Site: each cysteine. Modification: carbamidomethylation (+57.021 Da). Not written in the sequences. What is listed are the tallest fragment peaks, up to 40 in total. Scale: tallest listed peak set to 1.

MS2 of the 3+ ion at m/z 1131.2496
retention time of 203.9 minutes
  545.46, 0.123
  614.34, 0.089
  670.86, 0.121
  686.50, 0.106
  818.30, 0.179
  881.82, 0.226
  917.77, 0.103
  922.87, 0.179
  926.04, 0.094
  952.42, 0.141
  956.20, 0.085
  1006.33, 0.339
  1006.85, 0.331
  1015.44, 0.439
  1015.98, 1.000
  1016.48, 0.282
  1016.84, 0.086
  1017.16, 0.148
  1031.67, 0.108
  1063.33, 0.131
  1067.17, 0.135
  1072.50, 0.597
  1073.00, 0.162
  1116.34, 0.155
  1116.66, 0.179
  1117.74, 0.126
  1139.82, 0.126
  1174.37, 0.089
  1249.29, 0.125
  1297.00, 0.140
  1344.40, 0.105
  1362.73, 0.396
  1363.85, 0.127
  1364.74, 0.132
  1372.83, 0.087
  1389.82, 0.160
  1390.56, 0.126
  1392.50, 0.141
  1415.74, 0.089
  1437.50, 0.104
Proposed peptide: VFQVAKEN(+0.98)NFALPAVNCVGTDSINAVLETAAK, probability 35% or VFQVAKENN(+0.98)FALPAVNCVGTDSINAVLETAAK, probability 30% or VFQ(+0.98)VAKENNFALPAVNCVGTDSINAVLETAAK, probability 15%
Positional isomers that this scan does not fully resolve.
Precursor neutral mass: 3390.727 Da
Peak assignments for the first candidate:
  545.46, 0.123 <b5>
  614.34, 0.089 <y6-H2O>
  670.86, 0.121 <?>
  686.50, 0.106 <?>
  818.30, 0.179 <?>
  881.82, 0.226 <y17²⁺>
  917.77, 0.103 <?>
  922.87, 0.179 <?>
  926.04, 0.094 <?>
  952.42, 0.141 <b17²⁺>
  956.20, 0.085 <?>
  1006.33, 0.339 <?>
  1006.85, 0.331 <y29³⁺>
  1015.44, 0.439 <?>
  1015.98, 1.000 <y20²⁺>
  1016.48, 0.282 <?>
  1016.84, 0.086 <?>
  1017.16, 0.148 <?>
  1031.67, 0.108 <b9>
  1063.33, 0.131 <?>
  1067.17, 0.135 <?>
  1072.50, 0.597 <y21²⁺>
  1073.00, 0.162 <?>
  1116.34, 0.155 <?>
  1116.66, 0.179 <y11>
  1117.74, 0.126 <y11 isotope>
  1139.82, 0.126 <?>
  1174.37, 0.089 <?>
  1249.29, 0.125 <?>
  1297.00, 0.140 <?>
  1344.40, 0.105 <?>
  1362.73, 0.396 <b12>
  1363.85, 0.127 <b12 isotope>
  1364.74, 0.132 <?>
  1372.83, 0.087 <?>
  1389.82, 0.160 <y14>
  1390.56, 0.126 <?>
  1392.50, 0.141 <?>
  1415.74, 0.089 <?>
  1437.50, 0.104 <b27²⁺>

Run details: The sample originates from Escherichia coli. Sample details: material: cells. Peptides were produced with trypsin as the protease. The instrument was LTQ Orbitrap Elite. Fragments were measured at unit resolution, so match them within 0.5 m/z.